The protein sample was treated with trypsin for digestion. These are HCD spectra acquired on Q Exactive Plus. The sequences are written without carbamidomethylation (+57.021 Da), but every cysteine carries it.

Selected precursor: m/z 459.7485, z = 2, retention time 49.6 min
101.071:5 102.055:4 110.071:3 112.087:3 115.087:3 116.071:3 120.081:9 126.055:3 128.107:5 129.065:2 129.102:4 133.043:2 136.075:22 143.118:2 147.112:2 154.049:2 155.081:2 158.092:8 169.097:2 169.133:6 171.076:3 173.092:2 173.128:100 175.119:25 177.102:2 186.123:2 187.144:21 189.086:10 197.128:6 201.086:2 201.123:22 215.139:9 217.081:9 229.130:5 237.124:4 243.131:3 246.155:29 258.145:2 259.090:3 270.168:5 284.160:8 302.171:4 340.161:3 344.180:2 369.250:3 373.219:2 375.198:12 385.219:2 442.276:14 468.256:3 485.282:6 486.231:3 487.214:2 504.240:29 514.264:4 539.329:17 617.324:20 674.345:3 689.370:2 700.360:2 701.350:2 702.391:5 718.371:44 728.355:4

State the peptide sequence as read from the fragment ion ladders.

Since the precursor at m/z 459.7485 has charge 2+, its neutral mass is 917.482 Da.

y ions read from the C-terminal end; the starting point is water plus a proton (19.018):
y1 175.119: +156.101 = R
y2 246.155: +71.036 = A
y3 375.198: +129.043 = E
y4 504.240: +129.042 = E
y5 617.324: +113.084 = L/I
y6 718.371: +101.047 = T
Step from the last y ion to MH+: 200.12 = possibly L/I + S, or T + V (order not shown)

b series, N-terminal residue first, counted from a proton (1.007):
b2 201.123: +200.116 = possibly L/I + S, or T + V (order not shown)
b3 302.171: +101.048 = T

Together the steps give [200.116]TLEEAR, with each open stretch written as its mass. I and L are not distinguished.

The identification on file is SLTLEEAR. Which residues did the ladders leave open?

200.116: SL, 200.116 by calculation
The whole peptide comes to 917.482 Da, against 917.482 measured.

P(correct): 99%
What each peak is: 102.055: immonium E; 112.087: immonium R-NH3; 158.092: y1-NH3; 173.092: int(EA-CO); 173.128: a2; 175.119: y1; 187.144: int(LT-CO); 197.128: int(LT-H2O); 201.086: int(EA); 201.123: b2; 215.139: int(LT); 229.130: y2-NH3; 243.131: int(LE); 246.155: y2; 259.090: int(EE); 284.160: b3-H2O; 302.171: b3; 344.180: int(TLE); 375.198: y3; 486.231: y4-H2O; 487.214: y4-NH3; 504.240: y4; 617.324: y5; 700.360: y6-H2O; 701.350: y6-NH3; 718.371: y6